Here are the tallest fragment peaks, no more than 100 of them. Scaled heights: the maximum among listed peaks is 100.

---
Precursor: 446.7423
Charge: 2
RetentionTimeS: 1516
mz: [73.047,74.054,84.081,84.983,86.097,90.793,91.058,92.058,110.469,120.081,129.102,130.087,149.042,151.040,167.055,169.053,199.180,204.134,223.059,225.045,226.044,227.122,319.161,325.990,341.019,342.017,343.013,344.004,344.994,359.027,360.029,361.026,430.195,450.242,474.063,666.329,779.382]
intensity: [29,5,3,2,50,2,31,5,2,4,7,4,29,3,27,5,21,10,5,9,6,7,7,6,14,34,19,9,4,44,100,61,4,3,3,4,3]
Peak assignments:
Imm-K-17: 84.081
Imm-L/I: 86.097
Imm-F: 120.081
y1-18: 129.102
y1-17: 130.087
a2: 199.180
y2: 204.134
y3: 319.161
y4-18: 430.195
y7: 779.382
Candidate peptides:
  ILAFEDGK (90%)
PTMs: none | Elemental formula: C41H65N9O13 | Monoisotopic mass: 891.4702 Da | Precursor error: -0.2 ppm | Intensity explained: 20% | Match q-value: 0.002 | Source protein: ABC transporter, ATP-binding protein (SPD_1385, A0A0H2ZP78) | Species: Streptococcus pneumoniae | Measured neutral mass: 891.470 Da

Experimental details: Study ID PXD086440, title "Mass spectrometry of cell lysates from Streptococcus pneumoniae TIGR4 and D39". Species in the dataset: Streptococcus pneumoniae TIGR4 and Streptococcus pneumoniae D39. Recorded for this sample: strain: TIGR4; genotype: wild type; material: cell lysate; extract: size-exclusion fractions 4-5, >10 kDa, SDS-PAGE band. The proteins had been digested by trypsin. Instrument | Q Exactive HF.